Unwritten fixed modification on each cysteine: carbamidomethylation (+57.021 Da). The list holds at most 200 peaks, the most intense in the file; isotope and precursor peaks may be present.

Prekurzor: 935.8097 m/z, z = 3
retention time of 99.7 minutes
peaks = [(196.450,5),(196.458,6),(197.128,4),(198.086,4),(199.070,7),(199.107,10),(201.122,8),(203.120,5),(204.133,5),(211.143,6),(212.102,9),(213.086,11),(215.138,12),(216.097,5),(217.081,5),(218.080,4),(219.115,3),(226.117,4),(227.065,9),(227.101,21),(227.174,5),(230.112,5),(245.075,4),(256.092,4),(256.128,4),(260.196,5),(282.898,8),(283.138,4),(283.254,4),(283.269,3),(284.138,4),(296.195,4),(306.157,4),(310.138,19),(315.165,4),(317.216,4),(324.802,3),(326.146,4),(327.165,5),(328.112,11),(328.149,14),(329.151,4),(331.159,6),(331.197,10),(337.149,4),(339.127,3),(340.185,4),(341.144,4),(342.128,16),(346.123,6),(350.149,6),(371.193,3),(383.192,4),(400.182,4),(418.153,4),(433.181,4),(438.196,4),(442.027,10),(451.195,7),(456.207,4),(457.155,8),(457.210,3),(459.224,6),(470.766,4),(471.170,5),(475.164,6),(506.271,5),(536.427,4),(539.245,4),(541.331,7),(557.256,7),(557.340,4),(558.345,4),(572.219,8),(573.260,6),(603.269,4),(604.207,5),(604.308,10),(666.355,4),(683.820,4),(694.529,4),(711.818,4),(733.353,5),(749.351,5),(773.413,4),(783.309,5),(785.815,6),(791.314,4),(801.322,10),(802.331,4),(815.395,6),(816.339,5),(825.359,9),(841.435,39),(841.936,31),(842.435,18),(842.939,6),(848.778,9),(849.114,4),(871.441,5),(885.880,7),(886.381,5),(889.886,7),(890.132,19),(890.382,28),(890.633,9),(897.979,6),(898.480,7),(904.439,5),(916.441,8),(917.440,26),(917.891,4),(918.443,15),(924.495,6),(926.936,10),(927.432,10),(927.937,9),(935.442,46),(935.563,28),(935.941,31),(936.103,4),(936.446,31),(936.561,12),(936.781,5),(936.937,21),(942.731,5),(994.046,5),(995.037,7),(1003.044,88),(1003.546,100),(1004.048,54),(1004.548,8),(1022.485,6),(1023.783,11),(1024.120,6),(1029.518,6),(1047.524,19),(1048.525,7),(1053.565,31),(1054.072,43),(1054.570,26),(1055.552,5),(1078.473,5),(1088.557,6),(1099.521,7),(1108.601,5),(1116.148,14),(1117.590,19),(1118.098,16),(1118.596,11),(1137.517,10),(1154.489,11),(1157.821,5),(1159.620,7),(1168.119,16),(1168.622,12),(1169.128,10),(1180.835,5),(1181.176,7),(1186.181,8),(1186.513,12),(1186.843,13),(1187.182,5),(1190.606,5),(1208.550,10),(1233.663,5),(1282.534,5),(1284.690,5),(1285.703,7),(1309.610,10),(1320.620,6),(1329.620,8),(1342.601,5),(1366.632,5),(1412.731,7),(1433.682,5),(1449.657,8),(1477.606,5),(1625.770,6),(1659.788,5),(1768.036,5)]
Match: [+42.0106]-SDPETQTPLIGGRPAINVPAAQGGSSSR - 0.90
Modifications: acetylation on the N-terminus | Molecular formula: C117H193N37O43 | Calculated monoisotopic mass: 2804.4053 Da | Error: +0.7 ppm | Bonds covered: 10 of 27 | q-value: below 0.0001 | Neutral mass: 2804.407 Da | Residues whose order the peaks leave open: S1-D2, P8-L9, G11-V18, P19-A20, A21-R28
Identified fragments: 749.351 is y8, 917.440 is y10, 459.224 is y10²⁺, 841.435 is y18²⁺, 897.979 is y19²⁺, 1003.044 is y21²⁺, 1053.565 is y22²⁺, 1117.590 is y23²⁺, 1168.119 is y24²⁺, 245.075 is b2, 342.128 is b3, 471.170 is b4, 572.219 is b5, 801.322 is b7, 994.046 is y21-H2O²⁺, 1108.601 is y23-H2O²⁺, 1159.620 is y24-NH3²⁺, 227.065 is b2-H2O, 783.309 is b7-H2O, 1055.552 is b21-H2O²⁺, 217.081 is a2, 310.138 is internal PET-H2O, 327.165 is internal QTP, 328.149 is internal PET, 331.159 is internal TQT, 456.207 is internal PETQ, 557.256 is internal PETQT, 329.151 is internal PET iso1, 802.331 is b7 iso1, 841.936 is y18²⁺ iso1, 842.435 is y18²⁺ iso2, 842.939 is y18²⁺ iso3, 898.480 is y19²⁺ iso1, 918.443 is y10 iso1, 1003.546 is y21²⁺ iso1, 1004.048 is y21²⁺ iso2, 1004.548 is y21²⁺ iso3, 1054.072 is y22²⁺ iso1, 1054.570 is y22²⁺ iso2, 1118.098 is y23²⁺ iso1, 1118.596 is y23²⁺ iso2, 1168.622 is y24²⁺ iso1, 1169.128 is y24²⁺ iso2

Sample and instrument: The sample was prepared from Sparus aurata. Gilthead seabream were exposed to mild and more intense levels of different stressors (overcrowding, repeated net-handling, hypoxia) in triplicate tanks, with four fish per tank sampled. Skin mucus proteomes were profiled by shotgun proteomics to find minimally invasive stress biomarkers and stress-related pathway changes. Sample details: material: skin mucus; treatment: hypoxia. Cleavage enzyme: trypsin. Acquisition was done on Q Exactive.